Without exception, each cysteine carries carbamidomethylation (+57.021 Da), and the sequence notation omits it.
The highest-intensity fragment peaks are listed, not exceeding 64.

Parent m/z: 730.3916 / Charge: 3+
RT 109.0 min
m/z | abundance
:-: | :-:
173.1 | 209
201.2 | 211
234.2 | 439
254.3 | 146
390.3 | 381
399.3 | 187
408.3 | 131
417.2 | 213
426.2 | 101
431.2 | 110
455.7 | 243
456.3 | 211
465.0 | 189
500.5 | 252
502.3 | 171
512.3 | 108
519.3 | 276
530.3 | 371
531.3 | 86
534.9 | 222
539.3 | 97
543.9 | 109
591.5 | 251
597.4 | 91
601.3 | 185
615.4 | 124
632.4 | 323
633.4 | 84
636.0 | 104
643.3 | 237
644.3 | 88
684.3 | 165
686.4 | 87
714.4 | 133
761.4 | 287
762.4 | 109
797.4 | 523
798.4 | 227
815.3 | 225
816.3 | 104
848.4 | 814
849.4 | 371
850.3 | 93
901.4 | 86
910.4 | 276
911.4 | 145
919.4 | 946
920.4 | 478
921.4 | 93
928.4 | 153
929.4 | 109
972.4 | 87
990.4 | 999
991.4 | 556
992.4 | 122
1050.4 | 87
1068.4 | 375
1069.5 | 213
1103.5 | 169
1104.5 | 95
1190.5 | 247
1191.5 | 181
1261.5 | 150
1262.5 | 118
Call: ISDDVIATIASLAASEIEGVSK
Reliability: 0.99
Chemical formula: C94H161N23O36; Explained intensity: 72%; Protein match: Alkaline shock protein (HMPREF0389_00708, D6GPT5); Species: Filifactor alocis; Precursor neutral mass: 2188.153 Da
Matched peaks: a_2 = 173.1, b_2 = 201.2, y_2 = 234.2, y_4 = 390.3, b_4 = 431.2, y_5-NH3 or a_5 = 502.3, b_5-H2O = 512.3, y_5 = 519.3, b_5 = 530.3, b_5 isotope = 531.3, b_11-H2O++ = 534.9, b_12-H2O++ = 591.5, y_6-NH3 or a_6 = 615.4, y_6 = 632.4, y_6 isotope = 633.4, b_13++ = 636.0, b_6 = 643.3, b_6 isotope = 644.3, a_7 = 686.4, b_7 = 714.4, y_7 = 761.4, y_7 isotope = 762.4, b_8-H2O = 797.4, b_8-H2O isotope = 798.4, b_8 = 815.3, b_8 isotope = 816.3, y_8 = 848.4, y_8 isotope = 849.4, y_9 = 919.4, y_9 isotope = 920.4, b_9 = 928.4, b_9 isotope = 929.4, y_10 = 990.4, y_10 isotope = 991.4, y_11 = 1103.5, y_11 isotope = 1104.5, y_12 = 1190.5, y_12 isotope = 1191.5

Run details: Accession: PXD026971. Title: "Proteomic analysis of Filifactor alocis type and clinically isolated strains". The sample comes from Filifactor alocis. Sample details: material: cells; medium: fastidious anaerobe agar; time: 3 days; extract: tryptic digest (PreOmics iST). The enzyme used for digestion was trypsin. Fragmentation by HCD; spectra measured on Orbitrap Fusion. The fragment scans are low resolution (about ±0.5 m/z).